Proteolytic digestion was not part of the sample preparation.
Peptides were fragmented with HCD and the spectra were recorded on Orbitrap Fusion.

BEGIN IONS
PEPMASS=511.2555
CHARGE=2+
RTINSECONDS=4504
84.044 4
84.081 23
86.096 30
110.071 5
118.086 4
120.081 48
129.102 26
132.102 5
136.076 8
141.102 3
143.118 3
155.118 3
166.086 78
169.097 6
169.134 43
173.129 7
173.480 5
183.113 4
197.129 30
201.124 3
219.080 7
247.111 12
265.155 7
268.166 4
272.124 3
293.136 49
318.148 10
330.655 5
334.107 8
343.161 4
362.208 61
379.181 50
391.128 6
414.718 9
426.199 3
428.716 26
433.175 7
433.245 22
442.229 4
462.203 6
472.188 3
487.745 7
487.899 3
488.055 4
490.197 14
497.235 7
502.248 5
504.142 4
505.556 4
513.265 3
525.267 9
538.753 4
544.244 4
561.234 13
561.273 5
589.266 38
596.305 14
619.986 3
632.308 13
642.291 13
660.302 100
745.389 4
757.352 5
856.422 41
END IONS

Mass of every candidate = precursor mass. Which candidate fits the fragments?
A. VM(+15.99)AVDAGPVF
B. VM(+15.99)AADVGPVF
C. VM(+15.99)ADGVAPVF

VM(+15.99)ADGVAPVF, choice C. b and y ions that find a matching peak: 8 for A, 8 for B and 12 for C.

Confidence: high
Marked peaks: imm(F) at 120.08; AP-CO internal at 141.10; y1 at 166.09; AP internal at 169.10; PV-CO internal at 169.13; b2-CH4SO at 183.11; PV internal at 197.13; M(+15.99)A internal at 219.08; b2 at 247.11; y2 at 265.16; VAP internal at 268.17; DGV internal at 272.12; b3 at 318.15; M(+15.99)AD internal at 334.11; ADGV internal at 343.16; y3 at 362.21; M(+15.99)ADG internal at 391.13; b5-CH4SO at 426.20; b4 at 433.18; y4 at 433.25; a5 at 462.20; b5-H2O at 472.19; b5 at 490.20; precursor-H2O²⁺ at 502.25; b6-CH4SO at 525.27; a6 at 561.27; b6 at 589.27; b7-CH4SO at 596.31; a7 at 632.31; b7-H2O at 642.29; b7 at 660.30; b8 at 757.35; b9 at 856.42